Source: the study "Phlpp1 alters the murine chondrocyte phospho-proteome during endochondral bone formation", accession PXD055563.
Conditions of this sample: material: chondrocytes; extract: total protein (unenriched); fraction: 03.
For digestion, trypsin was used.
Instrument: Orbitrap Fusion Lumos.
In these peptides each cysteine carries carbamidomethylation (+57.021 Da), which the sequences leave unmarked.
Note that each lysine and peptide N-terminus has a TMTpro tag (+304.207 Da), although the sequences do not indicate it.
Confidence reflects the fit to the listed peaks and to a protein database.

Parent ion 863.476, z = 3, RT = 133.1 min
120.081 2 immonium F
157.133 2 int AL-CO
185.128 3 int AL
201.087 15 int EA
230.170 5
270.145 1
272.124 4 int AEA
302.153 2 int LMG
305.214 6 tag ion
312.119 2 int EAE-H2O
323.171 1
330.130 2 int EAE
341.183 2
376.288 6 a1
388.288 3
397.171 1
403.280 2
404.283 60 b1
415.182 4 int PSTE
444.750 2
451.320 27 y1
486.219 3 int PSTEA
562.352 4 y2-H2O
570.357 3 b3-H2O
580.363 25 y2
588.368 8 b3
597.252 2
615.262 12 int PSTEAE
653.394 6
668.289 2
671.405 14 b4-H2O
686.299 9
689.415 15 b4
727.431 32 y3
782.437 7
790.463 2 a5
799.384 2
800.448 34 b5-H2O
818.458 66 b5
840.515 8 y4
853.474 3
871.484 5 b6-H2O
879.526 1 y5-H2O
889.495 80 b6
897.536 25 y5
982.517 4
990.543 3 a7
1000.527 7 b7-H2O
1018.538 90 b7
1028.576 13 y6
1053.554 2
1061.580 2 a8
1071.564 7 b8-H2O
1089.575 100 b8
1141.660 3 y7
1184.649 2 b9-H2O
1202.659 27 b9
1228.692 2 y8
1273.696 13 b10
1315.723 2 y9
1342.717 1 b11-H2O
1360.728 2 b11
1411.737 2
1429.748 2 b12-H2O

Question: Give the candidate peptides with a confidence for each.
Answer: VPSTEAEALASSLMGLFEK
Probability: 0.99
Close rivals: -